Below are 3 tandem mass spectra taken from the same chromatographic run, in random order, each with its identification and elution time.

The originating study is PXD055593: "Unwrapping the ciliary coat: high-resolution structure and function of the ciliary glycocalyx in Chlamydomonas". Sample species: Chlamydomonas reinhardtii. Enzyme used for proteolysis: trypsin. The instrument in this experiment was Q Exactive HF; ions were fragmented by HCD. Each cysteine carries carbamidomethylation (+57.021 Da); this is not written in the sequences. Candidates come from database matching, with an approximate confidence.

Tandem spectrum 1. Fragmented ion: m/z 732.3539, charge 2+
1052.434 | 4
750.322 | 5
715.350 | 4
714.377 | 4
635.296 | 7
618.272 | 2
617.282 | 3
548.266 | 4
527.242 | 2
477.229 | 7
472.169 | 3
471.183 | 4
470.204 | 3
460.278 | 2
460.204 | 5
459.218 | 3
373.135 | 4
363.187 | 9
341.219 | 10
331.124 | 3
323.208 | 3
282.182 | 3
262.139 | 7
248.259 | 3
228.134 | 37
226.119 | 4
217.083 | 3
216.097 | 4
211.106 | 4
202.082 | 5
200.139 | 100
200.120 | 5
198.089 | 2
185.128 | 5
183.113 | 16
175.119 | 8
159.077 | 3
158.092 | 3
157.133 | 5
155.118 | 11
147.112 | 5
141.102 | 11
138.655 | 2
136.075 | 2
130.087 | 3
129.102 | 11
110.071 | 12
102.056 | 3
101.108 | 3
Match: NILASNTDSANTDK, probability 99%
Peak annotations: 147.112 is y1, 262.139 is y2, 363.187 is y3, 477.229 is y4, 548.266 is y5, 635.296 is y6, 750.322 is y7, 228.134 is b2, 341.219 is b3, 714.377 is b7, 129.102 is y1-H2O, 130.087 is y1-NH3, 459.218 is y4-H2O, 460.204 is y4-NH3, 617.282 is y6-H2O, 618.272 is y6-NH3, 211.106 is b2-NH3, 323.208 is b3-H2O, 200.139 is a2, 157.133 is internal-LA-CO, 159.077 is internal-AS, 185.128 is internal-LA, 198.089 is internal-NT-H2O, 202.082 is internal-SN, 216.097 is internal-NT, 217.083 is internal-TD, 331.124 is internal-NTD, 101.108 is Imm-K
RT (min): 74.5

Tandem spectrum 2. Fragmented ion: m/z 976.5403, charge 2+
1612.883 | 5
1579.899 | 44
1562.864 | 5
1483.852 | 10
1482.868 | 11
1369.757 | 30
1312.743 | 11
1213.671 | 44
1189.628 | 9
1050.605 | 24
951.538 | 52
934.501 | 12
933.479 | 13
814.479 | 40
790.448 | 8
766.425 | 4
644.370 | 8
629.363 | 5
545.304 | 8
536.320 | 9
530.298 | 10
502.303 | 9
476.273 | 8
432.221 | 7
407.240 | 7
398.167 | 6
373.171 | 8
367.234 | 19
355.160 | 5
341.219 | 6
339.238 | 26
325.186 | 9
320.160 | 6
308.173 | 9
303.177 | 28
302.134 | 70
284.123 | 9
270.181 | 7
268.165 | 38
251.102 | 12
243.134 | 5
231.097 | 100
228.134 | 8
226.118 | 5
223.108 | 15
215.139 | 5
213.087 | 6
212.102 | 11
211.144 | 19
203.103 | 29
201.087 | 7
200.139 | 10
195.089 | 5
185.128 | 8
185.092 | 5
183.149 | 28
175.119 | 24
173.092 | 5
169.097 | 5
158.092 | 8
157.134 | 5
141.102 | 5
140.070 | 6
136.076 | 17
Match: TEAAPLGVYVHGLVLEGAR, probability 99%
Peak annotations: 175.119 is y1, 303.177 is y3, 432.221 is y4, 545.304 is y5, 644.370 is y6, 814.479 is y8, 951.538 is y9, 476.273 is y9²⁺, 1050.605 is y10, 1213.671 is y11, 1312.743 is y12, 1369.757 is y13, 1579.899 is y15, 790.448 is y15²⁺, 231.097 is b2, 302.134 is b3, 373.171 is b4, 158.092 is y1-NH3, 1562.864 is y15-NH3, 213.087 is b2-H2O, 284.123 is b3-H2O, 355.160 is b4-H2O, 203.103 is a2, 141.102 is internal-AP-CO, 169.097 is internal-AP, 173.092 is internal-EA-CO, 183.149 is internal-PL-CO, 195.089 is internal-HG, 201.087 is internal-EA, 211.144 is internal-PL, 215.139 is internal-LE-CO, 243.134 is internal-LE, 268.165 is internal-PLG, 270.181 is internal-LGV, 308.173 is internal-HGL, 320.160 is internal-GVY, 367.234 is internal-PLGV, 407.240 is internal-VHGL, 530.298 is internal-PLGVY, 629.363 is internal-PLGVYV, 136.076 is Imm-Y
RT (min): 158.5

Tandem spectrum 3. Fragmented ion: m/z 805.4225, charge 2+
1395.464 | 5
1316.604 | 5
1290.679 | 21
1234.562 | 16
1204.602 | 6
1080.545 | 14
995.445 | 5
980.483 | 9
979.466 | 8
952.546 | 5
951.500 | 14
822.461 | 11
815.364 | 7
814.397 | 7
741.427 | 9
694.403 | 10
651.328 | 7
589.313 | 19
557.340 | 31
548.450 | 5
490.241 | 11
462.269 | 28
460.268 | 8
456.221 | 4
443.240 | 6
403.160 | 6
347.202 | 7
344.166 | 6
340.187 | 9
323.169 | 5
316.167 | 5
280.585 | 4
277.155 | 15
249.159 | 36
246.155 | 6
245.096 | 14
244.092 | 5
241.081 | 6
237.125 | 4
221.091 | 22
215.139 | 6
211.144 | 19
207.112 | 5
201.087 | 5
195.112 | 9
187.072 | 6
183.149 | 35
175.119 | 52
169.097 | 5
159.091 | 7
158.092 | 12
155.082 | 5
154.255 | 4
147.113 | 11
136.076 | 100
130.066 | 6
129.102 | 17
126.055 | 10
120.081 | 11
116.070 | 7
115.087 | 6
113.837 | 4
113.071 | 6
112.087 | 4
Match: YGVPIEEQHPITAR, probability 99%
Peak annotations: 175.119 is y1, 246.155 is y2, 347.202 is y3, 557.340 is y5, 694.403 is y6, 822.461 is y7, 951.500 is y8, 1080.545 is y9, 1290.679 is y11, 221.091 is b2, 158.092 is y1-NH3, 340.187 is internal-PIE, 112.087 is Imm-R-NH3, 136.076 is Imm-Y
RT (min): 109.0